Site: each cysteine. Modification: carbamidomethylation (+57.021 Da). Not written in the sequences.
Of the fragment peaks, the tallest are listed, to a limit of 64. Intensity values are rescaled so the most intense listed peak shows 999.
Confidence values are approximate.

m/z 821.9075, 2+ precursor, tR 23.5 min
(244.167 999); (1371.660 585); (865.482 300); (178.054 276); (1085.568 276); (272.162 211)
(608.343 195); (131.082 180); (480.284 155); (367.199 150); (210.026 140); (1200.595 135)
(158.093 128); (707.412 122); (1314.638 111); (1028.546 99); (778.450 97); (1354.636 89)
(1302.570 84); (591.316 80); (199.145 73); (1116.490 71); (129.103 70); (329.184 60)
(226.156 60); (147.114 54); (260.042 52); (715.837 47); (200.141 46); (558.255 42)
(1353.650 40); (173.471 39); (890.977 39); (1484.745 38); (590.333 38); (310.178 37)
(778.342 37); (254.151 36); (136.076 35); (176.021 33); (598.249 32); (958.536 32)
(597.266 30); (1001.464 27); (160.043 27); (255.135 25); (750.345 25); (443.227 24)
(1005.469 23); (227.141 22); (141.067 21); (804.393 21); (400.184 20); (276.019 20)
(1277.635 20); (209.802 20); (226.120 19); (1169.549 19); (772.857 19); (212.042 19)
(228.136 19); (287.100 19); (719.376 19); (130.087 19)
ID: no reliable match
Precursor neutral mass: 1641.800 Da

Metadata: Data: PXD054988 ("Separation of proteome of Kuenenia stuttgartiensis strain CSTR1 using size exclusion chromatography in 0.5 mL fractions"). Organism(s): Candidatus Kuenenia stuttgartensis. Cell extract of the anammox bacterium Kuenenia stuttgartiensis strain CSTR1 was separated by size exclusion chromatography into 0.5 mL fractions. Each fraction and the crude extract were analysed by shotgun proteomics to map protein elution profiles. Recorded for this sample: run type: fraction series; strain: CSTR1; material: cell extract; extract: size exclusion fraction F4 (0.5 mL); fraction: F4. The protease here was trypsin. Instrument: Orbitrap Fusion (fragmentation by HCD).